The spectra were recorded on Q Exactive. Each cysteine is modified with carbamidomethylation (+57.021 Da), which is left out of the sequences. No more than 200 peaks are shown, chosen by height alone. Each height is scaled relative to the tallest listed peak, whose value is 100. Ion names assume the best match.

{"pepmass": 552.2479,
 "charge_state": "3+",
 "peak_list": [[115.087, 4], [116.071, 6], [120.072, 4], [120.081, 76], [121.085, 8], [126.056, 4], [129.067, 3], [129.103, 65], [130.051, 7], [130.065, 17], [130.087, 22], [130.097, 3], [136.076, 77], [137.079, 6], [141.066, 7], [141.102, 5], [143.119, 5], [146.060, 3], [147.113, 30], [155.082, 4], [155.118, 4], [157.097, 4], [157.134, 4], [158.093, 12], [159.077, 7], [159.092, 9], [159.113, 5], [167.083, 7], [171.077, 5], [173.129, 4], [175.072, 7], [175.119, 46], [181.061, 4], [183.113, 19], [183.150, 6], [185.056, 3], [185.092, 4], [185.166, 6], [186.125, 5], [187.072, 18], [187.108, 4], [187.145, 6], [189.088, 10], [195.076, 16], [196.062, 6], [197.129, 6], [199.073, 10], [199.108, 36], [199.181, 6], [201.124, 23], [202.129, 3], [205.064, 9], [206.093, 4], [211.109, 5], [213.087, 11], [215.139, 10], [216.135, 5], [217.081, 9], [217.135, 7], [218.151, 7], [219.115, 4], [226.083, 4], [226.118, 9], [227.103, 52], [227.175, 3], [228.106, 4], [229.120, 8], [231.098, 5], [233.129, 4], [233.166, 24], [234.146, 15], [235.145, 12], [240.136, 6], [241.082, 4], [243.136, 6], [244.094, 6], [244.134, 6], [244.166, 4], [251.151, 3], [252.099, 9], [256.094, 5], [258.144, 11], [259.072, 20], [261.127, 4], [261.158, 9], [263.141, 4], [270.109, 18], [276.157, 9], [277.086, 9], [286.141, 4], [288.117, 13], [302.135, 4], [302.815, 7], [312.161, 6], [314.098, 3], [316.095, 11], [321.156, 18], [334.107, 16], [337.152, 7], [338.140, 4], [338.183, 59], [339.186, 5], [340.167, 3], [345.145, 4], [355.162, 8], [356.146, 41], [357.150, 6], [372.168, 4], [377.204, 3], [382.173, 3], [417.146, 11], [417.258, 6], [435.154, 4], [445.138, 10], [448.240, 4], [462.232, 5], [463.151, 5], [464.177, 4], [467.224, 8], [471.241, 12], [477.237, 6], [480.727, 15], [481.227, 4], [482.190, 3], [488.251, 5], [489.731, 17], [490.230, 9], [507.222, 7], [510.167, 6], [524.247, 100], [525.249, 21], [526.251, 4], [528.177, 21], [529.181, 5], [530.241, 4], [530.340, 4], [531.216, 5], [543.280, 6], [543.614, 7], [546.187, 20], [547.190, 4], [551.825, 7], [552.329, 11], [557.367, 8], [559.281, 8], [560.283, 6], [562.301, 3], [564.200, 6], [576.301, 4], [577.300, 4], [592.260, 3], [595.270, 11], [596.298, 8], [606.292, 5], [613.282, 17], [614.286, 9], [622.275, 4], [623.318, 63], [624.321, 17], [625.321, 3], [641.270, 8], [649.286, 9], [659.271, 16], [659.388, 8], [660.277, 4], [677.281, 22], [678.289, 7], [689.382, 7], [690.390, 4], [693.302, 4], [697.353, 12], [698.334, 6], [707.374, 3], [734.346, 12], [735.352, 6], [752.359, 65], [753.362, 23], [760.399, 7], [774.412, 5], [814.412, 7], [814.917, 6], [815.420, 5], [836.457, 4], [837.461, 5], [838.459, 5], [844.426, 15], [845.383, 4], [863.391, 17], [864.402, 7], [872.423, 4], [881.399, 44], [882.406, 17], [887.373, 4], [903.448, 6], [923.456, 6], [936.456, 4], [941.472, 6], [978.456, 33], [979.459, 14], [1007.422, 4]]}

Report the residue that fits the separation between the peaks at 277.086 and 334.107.
Peak-to-peak difference 57.021; matches glycine (G), residue mass 57.021.

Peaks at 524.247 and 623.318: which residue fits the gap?
Between the peaks lies a gap of 99.071, matching valine (V), for which the residue mass is 99.068.

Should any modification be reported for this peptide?
Yes, it is modified: oxidation on M2.

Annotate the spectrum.
175.119  y1+ +R
338.183  y2+ +Y
467.224  y3+ +E
524.247  y4+ +G
623.318  y5+ +V
312.161  y5++
752.359  y6+ +E
881.399  y7+ +E
978.456  y8+ +P
489.731  y8++
277.086  b2+ +EM[Oxidation]
334.107  b3+ +G
463.151  b4+ +E
564.200  b5+ +T
677.281  b6+ +L
158.093  y1-NH3+
321.156  y2-NH3+
507.222  y4-NH3+
606.292  y5-NH3+
734.346  y6-H2O+
863.391  y7-H2O+
480.727  y8-H2O++
213.087  b2-CH4SO+
259.072  b2-H2O+
270.109  b3-CH4SO+
316.095  b3-H2O+
445.138  b4-H2O+
546.187  b5-H2O+
613.282  b6-CH4SO+
659.271  b6-H2O+
435.154  a4+
649.286  a6+
129.103  int. VG-CO
157.097  int. VG
159.077  int. GE-CO
187.072  int. GE
187.145  int. TL-CO
197.129  int. TL-H2O
199.108  int. PE-CO
201.124  int. EV-CO
205.064  int. M[Oxidation]G
211.109  int. EV-H2O
215.139  int. TL
227.103  int. PE
229.120  int. EV
231.098  int. ET
286.141  int. EVG
288.117  int. GET
338.140  int. PEE-H2O
356.146  int. PEE
641.270  int. PEEVGE
136.076  imm Y
137.079  imm Y iso1
202.129  int. EV-CO iso1
228.106  int. PE iso1
339.186  y2+ iso1
357.150  int. PEE iso1
481.227  y8-H2O++ iso1
490.230  y8++ iso1
525.249  y4+ iso1
526.251  y4+ iso2
547.190  b5-H2O+ iso1
614.286  b6-CH4SO+ iso1
624.321  y5+ iso1
625.321  y5+ iso2
660.277  b6-H2O+ iso1
678.289  b6+ iso1
735.352  y6-H2O+ iso1
753.362  y6+ iso1
864.402  y7-H2O+ iso1
882.406  y7+ iso1
979.459  y8+ iso1

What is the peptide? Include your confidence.
1. EM[Oxidation]GETLPEEVGEYR (prob. 99%)

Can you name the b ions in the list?
b2, b3, b4, b5 and b6.